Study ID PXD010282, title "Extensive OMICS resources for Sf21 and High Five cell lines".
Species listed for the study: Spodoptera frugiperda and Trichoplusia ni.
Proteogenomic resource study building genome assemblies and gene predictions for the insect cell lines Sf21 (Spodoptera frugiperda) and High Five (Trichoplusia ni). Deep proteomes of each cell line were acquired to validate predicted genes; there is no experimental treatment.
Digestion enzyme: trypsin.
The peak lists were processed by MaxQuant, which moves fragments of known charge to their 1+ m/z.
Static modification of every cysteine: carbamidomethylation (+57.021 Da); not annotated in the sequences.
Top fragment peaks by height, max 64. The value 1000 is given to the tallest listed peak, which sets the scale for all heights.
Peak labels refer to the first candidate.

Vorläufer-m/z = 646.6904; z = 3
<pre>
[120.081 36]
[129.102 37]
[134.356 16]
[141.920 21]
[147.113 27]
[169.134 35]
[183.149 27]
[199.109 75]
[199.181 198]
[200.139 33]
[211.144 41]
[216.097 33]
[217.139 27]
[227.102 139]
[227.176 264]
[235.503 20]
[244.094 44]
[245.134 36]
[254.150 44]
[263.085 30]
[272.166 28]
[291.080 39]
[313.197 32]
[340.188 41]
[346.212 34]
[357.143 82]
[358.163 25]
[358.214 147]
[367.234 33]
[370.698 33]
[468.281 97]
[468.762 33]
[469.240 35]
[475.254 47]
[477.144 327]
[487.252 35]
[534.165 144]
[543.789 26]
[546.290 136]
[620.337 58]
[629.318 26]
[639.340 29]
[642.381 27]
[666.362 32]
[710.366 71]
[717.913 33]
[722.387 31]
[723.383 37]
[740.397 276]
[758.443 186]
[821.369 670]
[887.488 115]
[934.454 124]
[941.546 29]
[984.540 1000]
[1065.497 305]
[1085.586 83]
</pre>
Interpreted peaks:
* 147.113 = y1
* 346.212 = y3
* 475.254 = y4
* 546.290 = y5
* 758.443 = y7
* 887.488 = y8
* 984.540 = y9
* 1085.586 = y10
* 216.097 = b2
* 487.252 = b5
* 740.397 = b8
* 129.102 = y1-H2O
* 357.143 = b4-NH3
* 469.240 = b5-H2O
* 722.387 = b8-H2O
* 254.150 = int(PVG)
* 340.188 = int(PEI)
* 367.234 = int(GLPV)
* 468.281 = int(PVGLT)
* 639.340 = int(PEIVAE)
Best match: QSTGLPVGLTPEIVAEAQK [firm]
Modifications: none | Formula: C85H144N22O29 | Calculated monoisotopic mass: 1937.0470 Da | Bond coverage: 11 of 18 | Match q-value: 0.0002 | Source protein: Partner of Y14 and mago (LOC113501787, A0A7E5WDT6) | Organism: Trichoplusia ni | Order not shown by the fragments: Q1-S2, T3-L5, P6-G8, I13-V14, A17-Q18